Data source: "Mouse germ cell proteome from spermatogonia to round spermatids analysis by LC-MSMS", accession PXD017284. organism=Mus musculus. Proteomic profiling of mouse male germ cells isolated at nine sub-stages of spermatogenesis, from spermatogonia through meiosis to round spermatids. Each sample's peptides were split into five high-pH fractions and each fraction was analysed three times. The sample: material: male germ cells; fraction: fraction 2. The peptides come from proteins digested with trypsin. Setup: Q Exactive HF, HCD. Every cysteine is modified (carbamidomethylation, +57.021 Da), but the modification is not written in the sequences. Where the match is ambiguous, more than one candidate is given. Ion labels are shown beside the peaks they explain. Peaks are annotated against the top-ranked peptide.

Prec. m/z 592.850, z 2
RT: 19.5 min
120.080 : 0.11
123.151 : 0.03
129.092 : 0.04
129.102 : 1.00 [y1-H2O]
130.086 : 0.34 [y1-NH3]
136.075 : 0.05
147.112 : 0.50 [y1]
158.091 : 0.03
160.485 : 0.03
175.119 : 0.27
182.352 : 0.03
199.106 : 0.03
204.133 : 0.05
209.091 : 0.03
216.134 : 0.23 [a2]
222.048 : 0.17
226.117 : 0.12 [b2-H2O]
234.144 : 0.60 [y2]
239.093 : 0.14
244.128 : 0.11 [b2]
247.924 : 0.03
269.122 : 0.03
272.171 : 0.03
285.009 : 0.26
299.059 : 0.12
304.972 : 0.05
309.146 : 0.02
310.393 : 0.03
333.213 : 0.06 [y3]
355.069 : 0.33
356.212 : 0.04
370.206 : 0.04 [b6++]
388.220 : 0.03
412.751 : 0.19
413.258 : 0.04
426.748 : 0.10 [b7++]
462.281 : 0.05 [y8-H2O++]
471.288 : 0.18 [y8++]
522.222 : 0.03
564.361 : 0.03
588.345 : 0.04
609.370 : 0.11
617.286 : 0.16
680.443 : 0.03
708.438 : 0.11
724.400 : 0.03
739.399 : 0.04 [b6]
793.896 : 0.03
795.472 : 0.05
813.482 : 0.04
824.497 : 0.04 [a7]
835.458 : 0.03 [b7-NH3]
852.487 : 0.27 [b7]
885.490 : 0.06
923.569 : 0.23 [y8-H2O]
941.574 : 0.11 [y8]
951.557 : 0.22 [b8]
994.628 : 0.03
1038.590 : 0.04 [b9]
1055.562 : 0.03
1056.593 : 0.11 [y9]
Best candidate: KDERPILVSK
Est. probability: 0.99
Mods: none; Chemical formula: C52H93N15O16; Calculated mass: 1183.6925 Da; Share of listed intensity explained: 59%; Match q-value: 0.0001; Protein match: Ubiquitin carboxyl-terminal hydrolase 26 (Usp26, Q99MX1)